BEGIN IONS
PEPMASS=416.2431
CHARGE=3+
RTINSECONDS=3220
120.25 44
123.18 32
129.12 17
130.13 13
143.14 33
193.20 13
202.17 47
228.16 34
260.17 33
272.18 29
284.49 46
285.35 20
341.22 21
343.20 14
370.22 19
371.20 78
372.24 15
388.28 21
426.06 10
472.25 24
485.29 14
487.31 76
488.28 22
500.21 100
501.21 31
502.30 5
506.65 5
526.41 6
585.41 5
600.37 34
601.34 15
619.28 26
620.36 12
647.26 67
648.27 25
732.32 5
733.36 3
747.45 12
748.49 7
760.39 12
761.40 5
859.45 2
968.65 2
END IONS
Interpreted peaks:
* 260.17 = y2 +LK
* 388.28 = y3 +Q
* 487.31 = y4 +V
* 600.37 = y5 +L
* 747.45 = y6 +F
* 272.18 = b2 +RD
* 371.20 = b3 +V
* 500.21 = b4 +E
* 647.26 = b5 +F
* 760.39 = b6 +L
* 859.45 = b7 +V
* 370.22 = y3-H2O
* 485.29 = b8-H2O(2+)
* 343.20 = a3
* 472.25 = a4
* 129.12 = a1 or y1-H2O
* 120.25 = immonium F
* 372.24 = b3 M+1
* 501.21 = b4 M+1
* 601.34 = y5 M+1
* 648.27 = b5 M+1
* 748.49 = y6 M+1
* 761.40 = b6 M+1
Possible identities:
1. RDVEFLVQLK: very strong
Calculated mass: 1245.7081 Da
Precursor mass error: -0.5 ppm
Bond coverage: 7 of 9
Protein's organism: Mus musculus
Neutral mass: 1245.707 Da
Order not fixed by the main ion series: R1-D2, L9-K10

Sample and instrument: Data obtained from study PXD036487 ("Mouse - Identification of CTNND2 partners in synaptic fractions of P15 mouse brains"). Taxon: Mus musculus. Sample details: strain: Swiss; material: brain synaptic membrane fraction; time: postnatal day 15. Proteins were subjected to digestion with trypsin. The instrument in this experiment was Orbitrap Fusion; ions were fragmented by HCD. Fragment m/z values are accurate only to about 0.5.